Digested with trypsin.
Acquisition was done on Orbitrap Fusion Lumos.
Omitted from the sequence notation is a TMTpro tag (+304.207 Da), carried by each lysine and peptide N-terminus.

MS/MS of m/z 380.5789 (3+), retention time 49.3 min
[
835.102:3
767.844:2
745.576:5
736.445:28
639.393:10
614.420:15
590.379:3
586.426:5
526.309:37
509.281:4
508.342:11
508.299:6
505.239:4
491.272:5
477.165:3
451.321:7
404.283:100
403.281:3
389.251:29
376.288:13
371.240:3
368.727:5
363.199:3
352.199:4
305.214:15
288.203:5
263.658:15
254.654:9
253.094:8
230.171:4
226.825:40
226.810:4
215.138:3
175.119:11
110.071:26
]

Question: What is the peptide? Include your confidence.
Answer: VPLHTLR
Estimated confidence: 0.99
Runners-up: none

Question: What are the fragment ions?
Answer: imm H 110.071, y1 175.119, internal-TL 215.138, y4-H2O(2+) 254.654, y4(2+) 263.658, y2 288.203, intact tag 305.214, internal-LHT 352.199, y6(2+) 368.727, y3-H2O 371.240, a1 376.288, y3 389.251, b1 404.283, y4-H2O 508.299, y4-NH3 509.281, y4 526.309, a3 586.426, b3 614.420, y5 639.393, y6 736.445

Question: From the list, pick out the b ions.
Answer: b1 and b3.

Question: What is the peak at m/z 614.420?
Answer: The peak at m/z 614.420 is the ion b3, which here means the first 3 residues (VPL), charge 1+.

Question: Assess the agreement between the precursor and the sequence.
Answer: Since the calculated m/z is 380.5788, the error works out to +0.1 ppm.

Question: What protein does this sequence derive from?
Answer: Small ribosomal subunit protein uS3 (rpsC, Q6MJ20), residues 173 to 179.